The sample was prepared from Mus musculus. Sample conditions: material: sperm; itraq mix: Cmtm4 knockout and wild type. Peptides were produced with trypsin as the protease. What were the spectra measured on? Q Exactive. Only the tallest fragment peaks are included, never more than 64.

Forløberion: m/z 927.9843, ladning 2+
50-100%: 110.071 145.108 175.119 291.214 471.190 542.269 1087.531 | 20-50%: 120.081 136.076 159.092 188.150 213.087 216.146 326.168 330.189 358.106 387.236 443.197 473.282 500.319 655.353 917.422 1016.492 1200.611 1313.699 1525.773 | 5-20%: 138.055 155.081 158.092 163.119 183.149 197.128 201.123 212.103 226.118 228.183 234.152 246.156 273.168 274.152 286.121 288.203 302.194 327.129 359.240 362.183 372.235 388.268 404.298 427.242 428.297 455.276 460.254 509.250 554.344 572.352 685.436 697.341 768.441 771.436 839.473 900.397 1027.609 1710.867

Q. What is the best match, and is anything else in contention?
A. [+144.1021]-ANPDLLAVGYGNFGFR
How sure: very high, 99%

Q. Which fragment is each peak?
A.
  120.081 F immonium
  136.076 Y immonium
  145.108 tag ion
  158.092 y1-NH3
  175.119 y1
  188.150 a1
  212.103 internal NP
  213.087 internal PD
  216.146 b1
  302.194 a2
  326.168 internal PDL
  327.129 internal NPD
  330.189 b2
  362.183 y3-NH3
  427.242 b3
  509.250 y4-NH3
  542.269 b4
  655.353 b5
  697.341 y6
  768.441 b6
  839.473 b7
  900.397 y8-NH3
  917.422 y8
  1016.492 y9
  1087.531 y10
  1200.611 y11
  1313.699 y12
  1525.773 y14

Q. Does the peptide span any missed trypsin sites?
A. No.

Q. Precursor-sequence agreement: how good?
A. m/z (calc) = 927.9846; error = -0.3 ppm.

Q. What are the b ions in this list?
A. b1, b2, b3, b4, b5, b6 and b7.